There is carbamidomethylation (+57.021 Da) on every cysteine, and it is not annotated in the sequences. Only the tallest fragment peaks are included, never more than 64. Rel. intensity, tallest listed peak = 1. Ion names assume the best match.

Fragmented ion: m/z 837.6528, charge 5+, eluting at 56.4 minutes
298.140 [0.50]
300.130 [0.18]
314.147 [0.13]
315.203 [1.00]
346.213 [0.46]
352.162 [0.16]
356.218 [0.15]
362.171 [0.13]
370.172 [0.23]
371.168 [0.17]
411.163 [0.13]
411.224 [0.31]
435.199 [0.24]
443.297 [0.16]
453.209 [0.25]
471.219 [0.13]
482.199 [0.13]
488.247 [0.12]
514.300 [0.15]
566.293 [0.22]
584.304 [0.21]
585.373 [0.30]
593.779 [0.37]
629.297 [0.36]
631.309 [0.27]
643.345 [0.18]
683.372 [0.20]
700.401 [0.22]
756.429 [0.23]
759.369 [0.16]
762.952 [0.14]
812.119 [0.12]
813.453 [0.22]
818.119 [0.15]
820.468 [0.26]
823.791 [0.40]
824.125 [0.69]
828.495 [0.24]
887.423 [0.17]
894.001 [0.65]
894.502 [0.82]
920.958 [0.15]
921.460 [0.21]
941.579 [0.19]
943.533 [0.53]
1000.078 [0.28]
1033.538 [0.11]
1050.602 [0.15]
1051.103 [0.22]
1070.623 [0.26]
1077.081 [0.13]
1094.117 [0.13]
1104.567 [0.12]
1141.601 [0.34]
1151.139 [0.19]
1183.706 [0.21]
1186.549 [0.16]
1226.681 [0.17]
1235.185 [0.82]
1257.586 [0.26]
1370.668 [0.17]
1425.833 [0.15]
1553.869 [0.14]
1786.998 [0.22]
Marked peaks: 298.140 [internal PAE]; 300.130 [internal QGN]; 314.147 [internal NQA]; 315.203 [y3]; 346.213 [b3]; 356.218 [internal ELL]; 362.171 [internal VFD]; 370.172 [internal PANS]; 371.168 [internal AQGN]; 411.224 [internal PAEL]; 443.297 [y4]; 471.219 [internal PANST]; 514.300 [b5]; 584.304 [internal PANSTL]; 585.373 [y6]; 631.309 [internal PAELGY]; 643.345 [b6]; 683.372 [y7-NH3]; 700.401 [y7]; 756.429 [b7]; 762.952 [y14++]; 813.453 [b8]; 820.468 [y15++]; 823.791 [y23+++]; 824.125 [y23+++ iso1]; 828.495 [y8]; 894.001 [y16++]; 894.502 [y16++ iso1]; 941.579 [y9]; 943.533 [y17++]; 1000.078 [y18++]; 1033.538 [b10]; 1050.602 [y19++]; 1051.103 [y19++ iso1]; 1070.623 [y10]; 1094.117 [y20++]; 1104.567 [b11]; 1151.139 [y21++]; 1183.706 [y11]; 1226.681 [y23-NH3++]; 1235.185 [y23++]; 1425.833 [y13]; 1786.998 [y16]
Putative IDs:
1. FVVPAELGYGAQGNQAIPANSTLVFDVELLEIKDAAKPAK: firm, 99%
Mods: none
Mass error: +1.7 ppm
Matched intensity: 75%
Backbone bonds with an ion: 25 of 39
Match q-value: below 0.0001
From protein: Peptidyl-prolyl cis-trans isomerase (fkpA, B6EPR0)
Location: 225-264
Protein's organism: Aliivibrio salmonicida
Order taken from the database: F1-V3, P4-A5, Y9-G10, Q12-I17, P18-A19, E28-L29, P38-K40

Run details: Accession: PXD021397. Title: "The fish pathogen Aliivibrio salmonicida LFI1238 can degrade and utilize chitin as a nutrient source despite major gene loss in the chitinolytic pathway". The material is from Aliivibrio salmonicida LFI1238. Conditions of this sample: strain: LFI1238; medium: minimal medium with 1% beta-chitin as sole carbon source; time: mid-exponential phase. Proteolysis: trypsin. Setup: Q Exactive, HCD.